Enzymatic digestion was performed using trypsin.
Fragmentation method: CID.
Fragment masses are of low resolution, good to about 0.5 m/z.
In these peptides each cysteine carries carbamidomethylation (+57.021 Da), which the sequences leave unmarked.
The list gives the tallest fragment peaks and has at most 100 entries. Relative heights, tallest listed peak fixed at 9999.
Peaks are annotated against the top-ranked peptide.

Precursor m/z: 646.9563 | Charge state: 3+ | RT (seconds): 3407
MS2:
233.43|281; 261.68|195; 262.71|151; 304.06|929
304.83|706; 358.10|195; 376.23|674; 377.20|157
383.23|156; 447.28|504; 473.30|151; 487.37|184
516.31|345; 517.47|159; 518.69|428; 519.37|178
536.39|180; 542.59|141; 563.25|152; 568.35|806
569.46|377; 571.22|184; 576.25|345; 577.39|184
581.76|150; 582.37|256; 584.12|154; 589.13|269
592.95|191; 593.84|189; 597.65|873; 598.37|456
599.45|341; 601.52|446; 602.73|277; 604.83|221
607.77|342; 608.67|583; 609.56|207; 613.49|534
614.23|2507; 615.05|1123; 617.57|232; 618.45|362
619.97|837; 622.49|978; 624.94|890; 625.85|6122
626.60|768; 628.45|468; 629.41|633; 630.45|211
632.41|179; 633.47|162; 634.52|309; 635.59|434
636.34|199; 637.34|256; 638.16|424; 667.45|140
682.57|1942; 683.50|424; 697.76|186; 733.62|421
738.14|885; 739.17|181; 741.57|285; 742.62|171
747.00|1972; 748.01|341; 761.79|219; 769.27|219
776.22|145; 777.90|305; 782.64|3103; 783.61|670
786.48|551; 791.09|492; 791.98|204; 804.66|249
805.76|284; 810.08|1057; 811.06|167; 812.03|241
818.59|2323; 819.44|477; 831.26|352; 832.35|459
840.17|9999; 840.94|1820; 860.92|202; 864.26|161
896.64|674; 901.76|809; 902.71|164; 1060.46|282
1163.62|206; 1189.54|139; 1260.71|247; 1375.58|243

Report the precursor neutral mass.
By the relation M = (m/z − 1.00728) × 3, M is 1937.847 Da.

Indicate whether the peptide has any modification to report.
Yes. To be listed: oxidation on M1 and phosphorylation on T10.

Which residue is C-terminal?
That is arginine (R).

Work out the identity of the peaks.
y2 at 304.06, b3 at 376.23, b3 iso1 at 377.20, b4 at 447.28, y4 at 516.31, y4 iso1 at 517.47, y8++ at 518.69, y9++ at 568.35, b5 at 576.25, prec-H3PO4+++ at 614.23, y10++ at 624.94, y11++ at 682.57, y12-H2O++ or y12-NH3++ at 738.14, y6 at 741.57, y6 iso1 at 742.62, y12++ at 747.00, b14-H3PO4++ at 769.27, y13++ at 782.64, y14-H3PO4++ at 791.09, b14++ at 818.59, y14++ at 840.17, y15++ at 896.64

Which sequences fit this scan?
M[Oxidation]LDAEDIVNT[Phospho]PKPDER (prob. 0.99)

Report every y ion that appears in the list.
y2, y4, y6, y8, y9, y10, y11, y12, y13, y14 and y15.

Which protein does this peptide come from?
Alpha-actinin-2 (Actn2, Q9JI91), residues 228 to 243.

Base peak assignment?
That's y14++ at m/z 840.17, in other words the last 14 residues (DAEDIVNTPKPDER), charge 2+.